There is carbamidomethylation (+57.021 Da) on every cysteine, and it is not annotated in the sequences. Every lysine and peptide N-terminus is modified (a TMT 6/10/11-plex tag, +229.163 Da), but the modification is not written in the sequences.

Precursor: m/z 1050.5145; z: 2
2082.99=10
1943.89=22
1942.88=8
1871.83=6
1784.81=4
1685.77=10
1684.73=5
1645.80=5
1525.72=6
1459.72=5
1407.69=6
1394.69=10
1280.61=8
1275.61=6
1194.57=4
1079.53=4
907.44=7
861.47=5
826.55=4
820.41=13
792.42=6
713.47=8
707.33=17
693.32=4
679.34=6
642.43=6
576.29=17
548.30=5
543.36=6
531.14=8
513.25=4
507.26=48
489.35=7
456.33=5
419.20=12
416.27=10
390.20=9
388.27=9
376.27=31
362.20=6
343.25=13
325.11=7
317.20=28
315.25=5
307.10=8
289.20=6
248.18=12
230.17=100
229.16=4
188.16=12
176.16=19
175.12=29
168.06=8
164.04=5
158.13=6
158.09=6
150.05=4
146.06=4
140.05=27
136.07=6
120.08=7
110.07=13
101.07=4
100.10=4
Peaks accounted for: y1 +R = 175.12, y4 +AW[+3.9949]A = 507.26, y6 +AD = 693.32, y10 = 1079.53, y12 +SN = 1280.61, b1 +S = 317.20, b2 +V = 416.27, b3 +C = 576.29, b4 +M = 707.33, b5 +L = 820.41, b6 +S = 907.44, b11 = 1407.69, y1-NH3 = 158.09, y3-NH3 = 419.20, a1 = 289.20, a2 = 388.27, a3 = 548.30, a4 = 679.34, a5 = 792.42, tag ion = 230.17
Assignment: SVCMLSNTTAIADAW[+3.9949]AR
ID confidence: 0.85
Other possibilities: anything else, 0.15
Chemical formula: C85[13C]4H147N24[15N]O29S2
Bond coverage: 10 of 16
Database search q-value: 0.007

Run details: Taxon: Nematostella vectensis. Recorded for this sample: material: decellularized mesoglea (extracellular matrix). The protein sample was treated with trypsin for digestion. Recorded on Q Exactive.